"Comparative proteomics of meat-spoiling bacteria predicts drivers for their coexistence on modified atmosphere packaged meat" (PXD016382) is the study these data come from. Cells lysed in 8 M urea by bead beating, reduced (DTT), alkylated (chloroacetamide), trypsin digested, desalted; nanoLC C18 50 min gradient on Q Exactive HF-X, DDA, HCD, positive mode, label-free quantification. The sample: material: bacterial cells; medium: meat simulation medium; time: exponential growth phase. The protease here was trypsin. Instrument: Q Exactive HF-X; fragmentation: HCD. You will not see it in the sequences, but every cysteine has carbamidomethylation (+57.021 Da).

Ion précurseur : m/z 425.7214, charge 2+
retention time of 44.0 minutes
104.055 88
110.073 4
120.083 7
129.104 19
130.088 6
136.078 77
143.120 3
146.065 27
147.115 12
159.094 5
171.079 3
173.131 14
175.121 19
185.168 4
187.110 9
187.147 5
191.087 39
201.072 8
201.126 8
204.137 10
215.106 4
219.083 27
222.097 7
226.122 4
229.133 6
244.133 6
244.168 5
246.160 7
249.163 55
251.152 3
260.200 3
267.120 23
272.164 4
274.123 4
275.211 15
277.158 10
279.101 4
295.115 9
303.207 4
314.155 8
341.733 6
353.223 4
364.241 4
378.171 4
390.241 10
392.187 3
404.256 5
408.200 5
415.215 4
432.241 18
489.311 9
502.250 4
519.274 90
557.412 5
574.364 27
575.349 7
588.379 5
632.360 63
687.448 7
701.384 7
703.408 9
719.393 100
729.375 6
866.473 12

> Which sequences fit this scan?
MSISWAR - 0.99

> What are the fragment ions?
  719.393 y(6)
  519.274 y(4)
  104.055 imm(M)
  632.360 y(5)
  191.087 a(2)
  219.083 b(2)
  175.121 y(1)
  432.241 y(3)
  173.131 int. SI-CO
  201.126 int. SI
  314.155 b(3)-H2O
  201.072 b(2)-H2O
  701.384 y(6)-H2O
  246.160 y(2)
  229.133 y(2)-NH3
  159.094 imm(W)
  415.215 y(3)-NH3
  274.123 int. SW
  502.250 y(4)-NH3
Probable co-eluting peptide: MYIYDVVDKK [z=3] - y(1) 147.115, y(2) 275.211, b(2) 295.115, y(3) 390.241, b(3) 408.200, y(4) 489.311, y(5) 588.379, y(6) 703.408, y(7) 866.473